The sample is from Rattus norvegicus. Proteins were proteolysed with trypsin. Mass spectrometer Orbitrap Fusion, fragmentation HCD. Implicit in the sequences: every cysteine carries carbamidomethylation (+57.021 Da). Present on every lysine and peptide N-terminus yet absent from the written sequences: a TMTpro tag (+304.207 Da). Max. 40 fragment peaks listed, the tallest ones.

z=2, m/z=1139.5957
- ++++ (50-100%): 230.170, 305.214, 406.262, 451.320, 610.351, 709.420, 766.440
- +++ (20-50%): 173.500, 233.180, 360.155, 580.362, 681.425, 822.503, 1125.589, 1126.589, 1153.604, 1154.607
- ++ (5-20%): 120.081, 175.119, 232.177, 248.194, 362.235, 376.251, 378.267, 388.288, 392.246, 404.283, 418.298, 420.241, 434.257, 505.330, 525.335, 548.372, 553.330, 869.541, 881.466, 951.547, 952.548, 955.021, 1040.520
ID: TFGVIESDPFDWEK
ID confidence: 99%
Competing matches: none
Modified residues: only the fixed ones
Formula: C94[13C]14H158N18[15N]4O31
Matched intensity: 69%
Bond coverage: 11 of 13
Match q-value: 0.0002
Protein's organism: Rattus norvegicus
Stretches of unproven order: S7-D8, P9-F10
Ion assignments:
120.081,immonium F
305.214,tag ion
360.155,int DPF
378.267,a1+
406.262,b1+
451.320,y1+
525.335,a2+
553.330,b2+
580.362,y2+
610.351,b3+
681.425,a4+
709.420,b4+
766.440,y3+
822.503,b5+
881.466,y4+
951.547,b6+
1125.589,y6+
1126.589,y6+ M+1
1153.604,b8+
1154.607,b8+ M+1